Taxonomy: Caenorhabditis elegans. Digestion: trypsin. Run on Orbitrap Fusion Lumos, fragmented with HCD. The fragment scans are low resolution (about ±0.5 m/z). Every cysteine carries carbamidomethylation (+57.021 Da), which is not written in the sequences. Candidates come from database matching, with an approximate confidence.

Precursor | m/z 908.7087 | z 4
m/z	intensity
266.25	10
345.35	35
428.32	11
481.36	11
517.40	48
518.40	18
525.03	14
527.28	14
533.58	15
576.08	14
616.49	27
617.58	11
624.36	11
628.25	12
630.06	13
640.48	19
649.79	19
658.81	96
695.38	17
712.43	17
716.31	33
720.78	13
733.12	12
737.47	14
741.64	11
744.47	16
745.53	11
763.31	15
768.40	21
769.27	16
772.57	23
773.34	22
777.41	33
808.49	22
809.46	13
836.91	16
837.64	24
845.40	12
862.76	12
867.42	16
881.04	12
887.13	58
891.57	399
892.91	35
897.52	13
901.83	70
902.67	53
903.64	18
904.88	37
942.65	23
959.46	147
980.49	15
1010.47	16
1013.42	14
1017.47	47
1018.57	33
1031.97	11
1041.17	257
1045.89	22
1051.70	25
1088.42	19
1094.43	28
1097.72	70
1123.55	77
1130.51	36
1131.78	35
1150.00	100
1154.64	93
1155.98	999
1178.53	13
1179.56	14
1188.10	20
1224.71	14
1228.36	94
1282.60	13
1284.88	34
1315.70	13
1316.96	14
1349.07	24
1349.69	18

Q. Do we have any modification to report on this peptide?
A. No, nothing to report.

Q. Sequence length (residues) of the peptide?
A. Its length is 33 residues.

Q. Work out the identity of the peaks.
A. y3 at 345.35, y5 at 517.40, y6 at 616.49, y10 at 1017.47, y11 at 1130.51, y13 2+ at 658.81, y15 2+ at 772.57, y17 2+ at 901.83, y18 2+ at 959.46, y24 2+ at 1349.07, b8 at 808.49, y5 isotope at 518.40, y6 isotope at 617.58, b8 isotope at 809.46, y10 isotope at 1018.57

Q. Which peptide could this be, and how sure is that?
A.
- APPSQDVLKEIFNLYDEELDGKIDGTQVGDVAR (0.99)